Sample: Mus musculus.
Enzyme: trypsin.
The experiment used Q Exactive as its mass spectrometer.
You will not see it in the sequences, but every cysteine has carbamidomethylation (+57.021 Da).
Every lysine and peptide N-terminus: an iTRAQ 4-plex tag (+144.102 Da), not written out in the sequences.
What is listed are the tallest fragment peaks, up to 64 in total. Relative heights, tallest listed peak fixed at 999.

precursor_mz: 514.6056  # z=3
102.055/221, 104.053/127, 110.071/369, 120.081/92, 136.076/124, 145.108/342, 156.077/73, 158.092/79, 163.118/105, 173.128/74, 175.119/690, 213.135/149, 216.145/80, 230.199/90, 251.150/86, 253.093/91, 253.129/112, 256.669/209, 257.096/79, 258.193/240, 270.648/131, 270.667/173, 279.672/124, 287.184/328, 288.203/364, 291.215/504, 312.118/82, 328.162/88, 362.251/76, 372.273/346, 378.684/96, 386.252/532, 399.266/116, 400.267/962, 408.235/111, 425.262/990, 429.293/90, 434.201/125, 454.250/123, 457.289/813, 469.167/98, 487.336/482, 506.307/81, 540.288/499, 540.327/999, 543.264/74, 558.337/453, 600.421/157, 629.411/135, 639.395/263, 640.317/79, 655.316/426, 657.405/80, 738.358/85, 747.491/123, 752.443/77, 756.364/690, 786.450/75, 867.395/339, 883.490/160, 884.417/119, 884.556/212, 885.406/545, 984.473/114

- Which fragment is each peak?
  102.06 -> immonium E, 110.07 -> immonium H, 145.11 -> whole tag, 158.09 -> y1-17, 175.12 -> y1, 213.14 -> y3(2+), 230.20 -> a1, 251.15 -> int. HI, 253.09 -> int. DH, 258.19 -> b1, 270.65 -> y4(2+), 288.20 -> y2, 328.16 -> y5(2+), 378.68 -> y6(2+), 386.25 -> b2, 408.24 -> y3-17, 425.26 -> y3, 429.29 -> a3, 434.20 -> y7-18(2+), 457.29 -> b3, 469.17 -> int. TDDH, 540.29 -> y4, 540.33 -> b4-18, 543.26 -> y9(2+), 558.34 -> b4, 629.41 -> a5, 639.40 -> b5-18, 655.32 -> y5, 657.41 -> b5, 738.36 -> y6-18, 756.36 -> y6, 786.45 -> b6, 867.40 -> y7-18, 885.41 -> y7, 984.47 -> y8

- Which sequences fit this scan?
  LQATVETDDHIR (99%)